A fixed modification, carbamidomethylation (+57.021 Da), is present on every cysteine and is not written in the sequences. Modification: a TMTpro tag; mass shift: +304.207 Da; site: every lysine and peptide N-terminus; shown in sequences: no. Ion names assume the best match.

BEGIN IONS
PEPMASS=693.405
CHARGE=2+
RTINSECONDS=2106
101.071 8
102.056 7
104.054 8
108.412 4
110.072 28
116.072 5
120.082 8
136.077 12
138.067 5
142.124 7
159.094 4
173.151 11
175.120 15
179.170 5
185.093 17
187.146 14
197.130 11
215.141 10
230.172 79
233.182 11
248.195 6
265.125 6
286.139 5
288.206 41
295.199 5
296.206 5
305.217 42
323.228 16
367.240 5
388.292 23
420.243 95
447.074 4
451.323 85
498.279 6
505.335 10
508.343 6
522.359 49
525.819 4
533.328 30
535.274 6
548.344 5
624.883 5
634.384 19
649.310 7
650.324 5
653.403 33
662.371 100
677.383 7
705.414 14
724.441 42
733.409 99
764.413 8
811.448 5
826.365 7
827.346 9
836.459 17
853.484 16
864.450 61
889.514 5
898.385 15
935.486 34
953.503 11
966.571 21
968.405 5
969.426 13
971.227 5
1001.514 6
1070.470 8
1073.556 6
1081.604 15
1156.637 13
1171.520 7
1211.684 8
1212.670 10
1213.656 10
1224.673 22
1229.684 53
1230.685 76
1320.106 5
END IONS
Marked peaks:
451.323 → y1 +K
522.359 → y2 +A
653.403 → y3 +M
724.441 → y4 +A
853.484 → y5 +E
966.571 → y6 +L
420.243 → b1 +D
533.328 → b2 +L
662.371 → b3 +E
733.409 → b4 +A
864.450 → b5 +M
935.486 → b6 +A
836.459 → y5-NH3
505.335 → a2
634.384 → a3
705.414 → a4
102.056 → imm. E
104.054 → imm. M
305.217 → cleaved tag
Peptide call: DLEAMAK
Confidence: very strong, 99%
Competing matches: nothing close
Modified residues: only the fixed ones
Elemental formula: C48[13C]14H106N10[15N]4O18S
Calculated mass: 1384.7881 Da
Species: Mus musculus
Precursor neutral mass: 1384.795 Da
Residues the ladder does not order: none

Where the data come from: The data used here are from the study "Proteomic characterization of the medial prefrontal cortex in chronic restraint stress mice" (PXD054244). The sample is from Mus musculus. Recorded for this sample: material: medial prefrontal cortex. Protein digestion was performed with trypsin. The data come from Orbitrap Fusion Lumos.